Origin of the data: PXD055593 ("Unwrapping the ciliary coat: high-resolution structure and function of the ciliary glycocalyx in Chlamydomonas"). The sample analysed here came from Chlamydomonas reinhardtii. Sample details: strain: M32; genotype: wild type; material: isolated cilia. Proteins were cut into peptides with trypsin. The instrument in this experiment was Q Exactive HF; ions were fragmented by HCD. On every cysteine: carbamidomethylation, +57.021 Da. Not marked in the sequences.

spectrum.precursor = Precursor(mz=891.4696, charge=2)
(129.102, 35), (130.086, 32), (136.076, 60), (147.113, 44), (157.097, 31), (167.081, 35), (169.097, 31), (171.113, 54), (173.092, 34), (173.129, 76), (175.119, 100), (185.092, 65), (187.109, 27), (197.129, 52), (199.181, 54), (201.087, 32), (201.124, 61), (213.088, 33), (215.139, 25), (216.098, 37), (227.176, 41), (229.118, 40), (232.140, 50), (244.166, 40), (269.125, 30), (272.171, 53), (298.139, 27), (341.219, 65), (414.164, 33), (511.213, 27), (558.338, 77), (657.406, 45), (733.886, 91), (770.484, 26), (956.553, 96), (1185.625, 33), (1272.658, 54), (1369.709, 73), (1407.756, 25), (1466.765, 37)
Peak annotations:
  175.119 y1 +R
  232.140 y2 +G
  558.338 y6
  657.406 y7 +V
  770.484 y8 +L
  956.553 y10 +GE
  1185.625 y12 +ND
  1272.658 y13 +S
  1369.709 y14 +P
  1466.765 y15 +P
  733.886 y15++
  201.124 b2 +SL
  298.139 b3-H2O
  173.129 a2
  157.097 internal PS-CO
  167.081 internal PS-H2O
  171.113 internal VA
  185.092 internal PS
  213.088 internal DP
  229.118 internal LD
  414.164 internal PSND
  511.213 internal PPSND
Rank 1: SLDPPSNDGELVAAALGR
Confidence in the match: 0.90
Elemental formula: C75H124N22O28
Explained intensity: 62%
Bonds covered: 11 of 17
From protein: Uncharacterized protein (CHLRE_08g364000v5, A0A2K3DGQ3)
Residues: 27-44
Taxon: Chlamydomonas reinhardtii
Stretches of unproven order: S1-L2, N7-D8, G9-E10, A13-L16